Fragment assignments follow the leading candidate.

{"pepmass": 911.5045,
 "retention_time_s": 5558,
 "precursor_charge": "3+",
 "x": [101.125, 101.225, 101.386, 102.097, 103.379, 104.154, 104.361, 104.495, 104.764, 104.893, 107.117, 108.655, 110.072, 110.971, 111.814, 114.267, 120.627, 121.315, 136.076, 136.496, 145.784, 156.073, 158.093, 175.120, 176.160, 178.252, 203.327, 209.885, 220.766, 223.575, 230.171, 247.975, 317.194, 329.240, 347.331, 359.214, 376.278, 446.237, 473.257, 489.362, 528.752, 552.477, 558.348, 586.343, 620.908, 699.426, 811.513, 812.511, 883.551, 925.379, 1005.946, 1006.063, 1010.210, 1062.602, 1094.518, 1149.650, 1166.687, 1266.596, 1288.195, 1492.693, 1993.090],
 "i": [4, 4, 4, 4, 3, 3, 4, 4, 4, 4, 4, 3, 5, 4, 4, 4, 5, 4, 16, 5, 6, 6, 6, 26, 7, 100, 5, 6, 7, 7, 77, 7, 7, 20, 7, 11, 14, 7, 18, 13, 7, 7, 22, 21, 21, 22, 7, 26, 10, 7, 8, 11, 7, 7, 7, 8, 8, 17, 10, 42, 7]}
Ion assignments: 175.120 = y1 +R, 317.194 = y3 +AA, 446.237 = y4 +E, 1094.518 = y9, 1266.596 = y11 +AT, 1492.693 = y13 +PE, 359.214 = b1 +[TMT6plex]-E, 473.257 = b2 +N, 586.343 = b3 +L, 699.426 = b4 +L, 812.511 = b5 +L, 883.551 = b6 +A, 620.908 = b7^2 +K[TMT6plex], 1006.063 = b14^2, 1062.602 = b15^2 +L, 158.093 = y1-17, 1993.090 = b14-18, 558.348 = a3, 136.076 = Imm-Y, 230.171 = tag ion
Peptide call: [TMT6plex]-ENLLLAK[TMT6plex]PEATNEELYEAAR, 99%
Modifications: a TMT 6/10/11-plex tag on the N-terminus and a TMT 6/10/11-plex tag on K7 | Theoretical neutral mass: 2731.4798 Da | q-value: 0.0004 | Measured neutral mass: 2731.492 Da | Residues whose order the peaks leave open: P8-E9, A10-T11, N12-E14

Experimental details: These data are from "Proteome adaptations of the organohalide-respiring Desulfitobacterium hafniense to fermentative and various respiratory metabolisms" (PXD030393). Source species: Desulfitobacterium hafniense DCB-2. Cell pellets sonicated, SDS-solubilised, FASP digestion with Lys-C/trypsin, TMT10plex labelling, pooled, OFF-Gel fractionation into 12 fractions; nano RP C18 LC on Orbitrap Fusion Lumos, top-speed DDA with HCD. Recorded for this sample: strain: DCB-2; material: cells; extract: OFF-Gel peptide fraction; fraction: 01. The proteins had been digested by trypsin. The spectra come from Orbitrap Fusion Lumos, and fragmentation was by HCD.